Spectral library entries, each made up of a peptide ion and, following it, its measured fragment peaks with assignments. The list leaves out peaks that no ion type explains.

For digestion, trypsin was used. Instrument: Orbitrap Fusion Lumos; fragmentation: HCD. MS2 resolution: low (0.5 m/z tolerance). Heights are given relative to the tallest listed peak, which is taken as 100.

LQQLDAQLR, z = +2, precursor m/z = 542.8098
175.2, int 8 y1
214.2, int 7 a2
225.2, int 18 b2-NH3
242.2, int 51 b2
288.2, int 6 y2
342.3, int 8 a3
353.2, int 5 b3-NH3
370.2, int 15 b3
371.2, int 5 b3 iso1
413.4, int 13 y7-H2O^2+
416.3, int 7 y3
477.5, int 24 y8-H2O^2+
483.4, int 5 b4
486.3, int 5 y8^2+
487.3, int 18 y4
488.3, int 5 y4 iso1
602.4, int 28 y5
603.3, int 9 y5 iso1
715.5, int 35 y6
716.5, int 13 y6 iso1
825.5, int 5 y7-H2O
826.5, int 10 y7-NH3
843.5, int 100 y7
844.5, int 51 y7 iso1
954.5, int 11 y8-NH3
955.6, int 5 y8-NH3 iso1
Probability: 99%